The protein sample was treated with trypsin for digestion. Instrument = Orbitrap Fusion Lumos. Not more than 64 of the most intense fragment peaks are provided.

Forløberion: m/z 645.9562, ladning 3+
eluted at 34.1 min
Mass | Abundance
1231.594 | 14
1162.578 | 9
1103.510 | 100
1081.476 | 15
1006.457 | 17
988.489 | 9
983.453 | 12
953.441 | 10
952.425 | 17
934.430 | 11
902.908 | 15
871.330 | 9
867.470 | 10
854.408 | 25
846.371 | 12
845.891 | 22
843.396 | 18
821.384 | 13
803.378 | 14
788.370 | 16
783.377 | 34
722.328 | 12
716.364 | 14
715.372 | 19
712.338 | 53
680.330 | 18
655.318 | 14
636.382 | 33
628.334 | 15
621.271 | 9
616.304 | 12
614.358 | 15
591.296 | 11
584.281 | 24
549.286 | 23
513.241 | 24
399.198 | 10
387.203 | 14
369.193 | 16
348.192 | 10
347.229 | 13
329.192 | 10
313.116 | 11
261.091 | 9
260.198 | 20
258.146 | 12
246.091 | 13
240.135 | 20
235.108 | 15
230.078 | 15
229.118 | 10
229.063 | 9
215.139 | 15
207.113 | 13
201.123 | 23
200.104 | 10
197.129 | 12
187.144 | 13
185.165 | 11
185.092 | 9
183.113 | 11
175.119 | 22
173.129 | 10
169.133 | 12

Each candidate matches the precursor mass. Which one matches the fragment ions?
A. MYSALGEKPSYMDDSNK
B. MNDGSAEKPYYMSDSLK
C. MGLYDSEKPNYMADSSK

Answer: B, MNDGSAEKPYYMSDSLK.

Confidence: very strong
Fragment matches: 229.06: b2-NH3, 246.09: b2, 260.20: y2, 347.23: y3, 549.29: y5, 616.30: y10^2, 680.33: y6, 788.37: y14^2, 843.40: y7, 845.89: y15^2, 902.91: y16^2, 1006.46: y8, 1103.51: y9, 1231.59: y10